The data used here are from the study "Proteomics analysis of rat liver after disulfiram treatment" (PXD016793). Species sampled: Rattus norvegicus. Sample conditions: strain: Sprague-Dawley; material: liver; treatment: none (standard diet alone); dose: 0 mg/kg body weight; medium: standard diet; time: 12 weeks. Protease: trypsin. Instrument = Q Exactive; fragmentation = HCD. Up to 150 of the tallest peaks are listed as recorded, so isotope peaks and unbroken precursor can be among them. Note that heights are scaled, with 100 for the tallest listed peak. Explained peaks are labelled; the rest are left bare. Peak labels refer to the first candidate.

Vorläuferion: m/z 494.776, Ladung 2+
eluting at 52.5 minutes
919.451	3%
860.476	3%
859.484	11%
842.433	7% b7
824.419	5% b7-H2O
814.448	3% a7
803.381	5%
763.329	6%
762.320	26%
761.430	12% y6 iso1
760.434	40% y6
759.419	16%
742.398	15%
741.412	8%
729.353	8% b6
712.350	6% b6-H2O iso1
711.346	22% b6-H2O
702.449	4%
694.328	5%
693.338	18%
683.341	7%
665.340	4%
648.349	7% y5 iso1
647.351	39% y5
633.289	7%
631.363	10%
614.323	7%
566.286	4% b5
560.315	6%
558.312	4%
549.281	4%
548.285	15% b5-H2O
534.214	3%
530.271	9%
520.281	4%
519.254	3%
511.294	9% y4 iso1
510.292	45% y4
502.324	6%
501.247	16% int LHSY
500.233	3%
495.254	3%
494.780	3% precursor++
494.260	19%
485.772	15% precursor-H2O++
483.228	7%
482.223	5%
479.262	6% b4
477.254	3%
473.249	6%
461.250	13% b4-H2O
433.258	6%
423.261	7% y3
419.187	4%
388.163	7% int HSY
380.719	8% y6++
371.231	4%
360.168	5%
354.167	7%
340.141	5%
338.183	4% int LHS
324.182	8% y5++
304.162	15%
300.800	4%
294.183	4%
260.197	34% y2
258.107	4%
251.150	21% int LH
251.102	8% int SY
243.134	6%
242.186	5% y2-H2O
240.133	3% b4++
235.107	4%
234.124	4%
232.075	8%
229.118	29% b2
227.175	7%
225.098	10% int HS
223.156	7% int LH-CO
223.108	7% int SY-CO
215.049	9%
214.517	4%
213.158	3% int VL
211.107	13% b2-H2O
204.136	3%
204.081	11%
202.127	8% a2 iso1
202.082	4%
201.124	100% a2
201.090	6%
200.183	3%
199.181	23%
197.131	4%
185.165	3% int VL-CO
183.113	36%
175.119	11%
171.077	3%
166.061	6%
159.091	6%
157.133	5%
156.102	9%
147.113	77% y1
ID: EVLHSYLK, probability 0.99
Mods: none
Chemical formula: C46H73N11O13
Backbone bonds with an ion: 6 of 7
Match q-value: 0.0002
Organism: Rattus norvegicus
Precursor neutral mass: 987.537 Da
Stretches of unproven order: E1-V2